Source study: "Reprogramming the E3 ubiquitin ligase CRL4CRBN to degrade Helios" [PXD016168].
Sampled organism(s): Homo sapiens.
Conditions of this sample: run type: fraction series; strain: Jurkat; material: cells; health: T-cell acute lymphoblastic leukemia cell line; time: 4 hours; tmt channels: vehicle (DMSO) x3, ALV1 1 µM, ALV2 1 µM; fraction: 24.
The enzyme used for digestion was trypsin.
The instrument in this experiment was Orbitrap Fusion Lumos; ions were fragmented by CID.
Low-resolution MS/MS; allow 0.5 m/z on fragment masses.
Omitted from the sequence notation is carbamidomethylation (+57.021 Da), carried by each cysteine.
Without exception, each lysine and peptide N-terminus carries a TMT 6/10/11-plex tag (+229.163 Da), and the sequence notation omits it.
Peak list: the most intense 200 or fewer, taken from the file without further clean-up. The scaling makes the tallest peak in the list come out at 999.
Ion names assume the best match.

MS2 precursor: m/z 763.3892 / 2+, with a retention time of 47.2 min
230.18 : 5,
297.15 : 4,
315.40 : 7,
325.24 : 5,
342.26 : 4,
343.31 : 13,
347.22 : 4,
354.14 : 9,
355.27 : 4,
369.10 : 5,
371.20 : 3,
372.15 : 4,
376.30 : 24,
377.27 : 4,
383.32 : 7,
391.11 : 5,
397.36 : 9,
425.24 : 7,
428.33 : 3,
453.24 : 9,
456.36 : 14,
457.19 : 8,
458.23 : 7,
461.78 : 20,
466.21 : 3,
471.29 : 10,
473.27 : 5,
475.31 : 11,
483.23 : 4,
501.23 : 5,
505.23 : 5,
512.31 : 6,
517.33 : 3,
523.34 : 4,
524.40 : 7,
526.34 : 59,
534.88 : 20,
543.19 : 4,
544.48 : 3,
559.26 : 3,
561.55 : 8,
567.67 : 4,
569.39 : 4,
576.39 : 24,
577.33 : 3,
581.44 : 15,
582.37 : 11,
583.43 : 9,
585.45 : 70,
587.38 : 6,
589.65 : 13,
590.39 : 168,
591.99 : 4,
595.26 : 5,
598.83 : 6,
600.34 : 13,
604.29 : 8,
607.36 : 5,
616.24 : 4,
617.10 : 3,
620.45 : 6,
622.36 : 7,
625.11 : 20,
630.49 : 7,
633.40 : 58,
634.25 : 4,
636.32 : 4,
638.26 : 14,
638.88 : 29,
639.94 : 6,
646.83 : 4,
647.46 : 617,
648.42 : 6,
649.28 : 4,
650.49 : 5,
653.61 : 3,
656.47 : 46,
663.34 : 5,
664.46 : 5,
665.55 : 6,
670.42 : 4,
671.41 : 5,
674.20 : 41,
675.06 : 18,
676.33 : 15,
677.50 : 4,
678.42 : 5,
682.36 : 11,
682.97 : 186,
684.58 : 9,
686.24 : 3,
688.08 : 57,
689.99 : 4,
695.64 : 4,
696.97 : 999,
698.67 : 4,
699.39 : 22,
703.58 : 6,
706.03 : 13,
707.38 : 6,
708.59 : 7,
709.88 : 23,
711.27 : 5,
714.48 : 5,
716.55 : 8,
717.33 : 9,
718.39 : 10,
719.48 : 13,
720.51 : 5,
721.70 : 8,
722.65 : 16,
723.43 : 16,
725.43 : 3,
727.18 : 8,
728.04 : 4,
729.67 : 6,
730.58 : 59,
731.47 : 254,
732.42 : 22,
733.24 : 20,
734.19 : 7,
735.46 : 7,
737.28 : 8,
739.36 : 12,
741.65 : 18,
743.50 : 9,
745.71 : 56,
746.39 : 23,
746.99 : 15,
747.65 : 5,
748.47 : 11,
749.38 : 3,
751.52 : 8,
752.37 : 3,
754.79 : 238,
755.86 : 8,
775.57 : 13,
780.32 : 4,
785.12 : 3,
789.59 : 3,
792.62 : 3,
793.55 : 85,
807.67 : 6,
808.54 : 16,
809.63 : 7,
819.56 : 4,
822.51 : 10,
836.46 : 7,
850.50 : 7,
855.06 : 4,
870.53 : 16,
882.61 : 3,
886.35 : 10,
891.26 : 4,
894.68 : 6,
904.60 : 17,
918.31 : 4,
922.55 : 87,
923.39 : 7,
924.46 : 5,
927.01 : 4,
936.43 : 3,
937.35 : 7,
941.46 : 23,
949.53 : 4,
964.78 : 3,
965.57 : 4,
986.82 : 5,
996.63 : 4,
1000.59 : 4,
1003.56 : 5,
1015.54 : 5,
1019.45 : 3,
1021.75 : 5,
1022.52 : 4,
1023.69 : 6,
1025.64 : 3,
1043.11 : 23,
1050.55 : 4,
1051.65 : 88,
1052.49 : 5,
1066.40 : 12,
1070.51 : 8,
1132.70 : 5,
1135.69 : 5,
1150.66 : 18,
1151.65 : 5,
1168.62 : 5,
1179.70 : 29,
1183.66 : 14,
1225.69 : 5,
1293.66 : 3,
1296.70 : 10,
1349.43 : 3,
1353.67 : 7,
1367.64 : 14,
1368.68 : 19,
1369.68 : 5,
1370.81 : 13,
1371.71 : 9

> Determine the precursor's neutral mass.
1524.764 Da [(m/z − 1.00728) × 2].

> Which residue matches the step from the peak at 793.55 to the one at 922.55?
Between the peaks lies a gap of 129.00, matching glutamate (E), for which the residue mass is 129.04.

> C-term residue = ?
D (aspartate).

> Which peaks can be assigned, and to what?
941.46 -> y8; 585.45 -> b3; 656.47 -> b4; 793.55 -> b5; 922.55 -> b6; 461.78 -> b6++; 1051.65 -> b7; 526.34 -> b7++; 1179.70 -> b8; 590.39 -> b8++; 647.46 -> b9++; 696.97 -> b10++; 754.79 -> prec-H2O++; 923.39 -> b6 M+1

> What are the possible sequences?
- LLEAHEEQNVD (prob. 99%)